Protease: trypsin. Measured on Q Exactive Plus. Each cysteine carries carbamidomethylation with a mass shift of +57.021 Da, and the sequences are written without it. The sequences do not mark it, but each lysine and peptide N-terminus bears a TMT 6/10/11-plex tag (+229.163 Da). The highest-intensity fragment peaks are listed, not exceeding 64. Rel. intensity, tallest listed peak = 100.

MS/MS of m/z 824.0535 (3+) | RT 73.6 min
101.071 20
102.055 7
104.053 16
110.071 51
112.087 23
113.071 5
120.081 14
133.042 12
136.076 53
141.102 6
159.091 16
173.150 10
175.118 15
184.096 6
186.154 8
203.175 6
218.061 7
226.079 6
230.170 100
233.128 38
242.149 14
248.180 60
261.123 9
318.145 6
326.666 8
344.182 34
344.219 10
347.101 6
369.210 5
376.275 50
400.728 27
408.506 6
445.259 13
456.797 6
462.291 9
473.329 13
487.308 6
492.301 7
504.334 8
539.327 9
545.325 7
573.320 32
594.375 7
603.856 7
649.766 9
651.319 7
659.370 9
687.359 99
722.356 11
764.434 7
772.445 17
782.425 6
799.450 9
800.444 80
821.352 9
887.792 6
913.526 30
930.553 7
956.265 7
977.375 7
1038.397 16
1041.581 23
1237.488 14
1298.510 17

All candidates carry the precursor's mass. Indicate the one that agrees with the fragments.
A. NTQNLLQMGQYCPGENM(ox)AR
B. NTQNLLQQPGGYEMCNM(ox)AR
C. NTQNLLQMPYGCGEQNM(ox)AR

Final answer: C, NTQNLLQMPYGCGEQNM(ox)AR. Number of matched b and y ions: 10 for A, 8 for B and 13 for C.

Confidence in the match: firm, 99%
Peak labels:
tag ion 230.170
b4 687.359
b5 800.444
Imm-Y 136.076
b3 573.320
b6 913.526
b7 1041.581
Imm-R-NH3 112.087
Imm-Q 101.071
y11 1298.510
a5 772.445
Imm-M 104.053
y9 1038.397
y1 175.118
b2 445.259
Imm-C(cam) 133.042
b1 344.219
y7 821.352
y11++ 649.766
a3 545.325
Imm-E 102.055
b5-H2O 782.425
int(CGE) 347.101
y5++ 318.145